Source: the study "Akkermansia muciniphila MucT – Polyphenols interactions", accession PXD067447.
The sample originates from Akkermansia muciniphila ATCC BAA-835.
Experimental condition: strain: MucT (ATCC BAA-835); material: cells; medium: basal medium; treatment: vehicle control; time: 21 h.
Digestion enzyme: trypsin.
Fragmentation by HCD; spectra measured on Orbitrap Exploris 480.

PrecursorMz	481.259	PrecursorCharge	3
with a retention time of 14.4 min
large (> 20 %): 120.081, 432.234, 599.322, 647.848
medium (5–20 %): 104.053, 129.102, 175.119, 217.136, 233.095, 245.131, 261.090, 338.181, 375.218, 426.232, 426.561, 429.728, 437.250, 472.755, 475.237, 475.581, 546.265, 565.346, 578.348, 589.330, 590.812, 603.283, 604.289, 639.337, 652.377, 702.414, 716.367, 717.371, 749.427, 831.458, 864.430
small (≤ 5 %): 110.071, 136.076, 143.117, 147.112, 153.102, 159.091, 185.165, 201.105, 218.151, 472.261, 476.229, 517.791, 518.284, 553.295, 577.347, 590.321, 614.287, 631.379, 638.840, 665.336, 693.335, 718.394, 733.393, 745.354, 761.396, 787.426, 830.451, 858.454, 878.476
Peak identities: y(1) 175.119, y(2) 338.181, y(3) 437.250, y(4) 565.346, y(5) 652.377, y(6) 749.427, y(6)^2+ 375.218, y(7) 878.476, y(8)^2+ 517.791, y(9)^2+ 599.322, y(10)^2+ 647.848, y(10)^3+ 432.234, b(2) 245.131, b(5) 693.335, y(9)-18^2+ 590.321, y(9)-17^2+ 590.812, y(10)-18^2+ 638.840, y(10)-17^2+ 639.337, a(2) 217.136, a(5) 665.336, precursor-17^3+ 475.581, internal-PYRE 546.265, Imm-F 120.081, Imm-Y 136.076
Possible peptides:
- FPYREPSKVYR [99%]
Calculated monoisotopic mass: 1440.7514 Da; Bond coverage: 10 of 10; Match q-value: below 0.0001; Protein: Uncharacterized protein (Amuc_2099, B2UPN0); Species: Akkermansia muciniphila; Observed mass: 1440.755 Da